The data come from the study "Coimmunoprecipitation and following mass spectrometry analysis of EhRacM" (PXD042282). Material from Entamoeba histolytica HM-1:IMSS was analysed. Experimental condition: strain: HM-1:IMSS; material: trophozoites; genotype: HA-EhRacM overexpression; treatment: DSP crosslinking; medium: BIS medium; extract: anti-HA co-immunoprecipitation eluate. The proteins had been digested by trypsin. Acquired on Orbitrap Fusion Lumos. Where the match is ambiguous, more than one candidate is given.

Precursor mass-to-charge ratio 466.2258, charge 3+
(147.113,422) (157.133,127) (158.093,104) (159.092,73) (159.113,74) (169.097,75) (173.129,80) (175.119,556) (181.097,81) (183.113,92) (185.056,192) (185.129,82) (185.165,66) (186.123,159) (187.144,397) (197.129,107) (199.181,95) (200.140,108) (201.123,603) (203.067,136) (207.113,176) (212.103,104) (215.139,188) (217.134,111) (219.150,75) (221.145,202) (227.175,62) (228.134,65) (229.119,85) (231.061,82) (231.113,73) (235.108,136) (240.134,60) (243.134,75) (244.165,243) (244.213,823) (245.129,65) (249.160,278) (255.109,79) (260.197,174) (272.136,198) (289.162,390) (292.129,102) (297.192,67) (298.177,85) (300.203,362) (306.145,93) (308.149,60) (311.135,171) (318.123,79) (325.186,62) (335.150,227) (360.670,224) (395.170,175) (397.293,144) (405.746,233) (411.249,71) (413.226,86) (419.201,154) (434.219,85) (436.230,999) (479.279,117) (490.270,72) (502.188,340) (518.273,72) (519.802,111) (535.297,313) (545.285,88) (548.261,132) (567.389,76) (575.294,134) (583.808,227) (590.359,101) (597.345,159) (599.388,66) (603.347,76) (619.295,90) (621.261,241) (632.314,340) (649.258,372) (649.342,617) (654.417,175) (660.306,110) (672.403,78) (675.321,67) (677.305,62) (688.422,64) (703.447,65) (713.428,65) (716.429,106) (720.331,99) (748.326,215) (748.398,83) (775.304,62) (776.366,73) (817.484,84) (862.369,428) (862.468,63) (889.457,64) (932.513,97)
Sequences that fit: {"DDDRFVNVFNR": "99%"}
PTMs: none
Molecular formula: C60H89N19O20
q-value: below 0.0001
Source protein: Exocyst complex component 2 (EHI_048540, C4M2W7)
Residues: 214-224
Precursor neutral mass: 1395.656 Da
Residues the ladder does not order: D3-R4
Matched peaks: 175.119 is y1, 289.162 is y2, 436.230 is y3, 535.297 is y4, 649.342 is y5, 583.808 is y9^2, 231.061 is b2, 502.188 is b4, 649.258 is b5, 748.326 is b6, 862.369 is b7, 158.093 is y1-17, 272.136 is y2-17, 419.201 is y3-17, 518.273 is y4-17, 632.314 is y5-17, 575.294 is y9-17^2, 203.067 is a2, 621.261 is a5, 720.331 is a6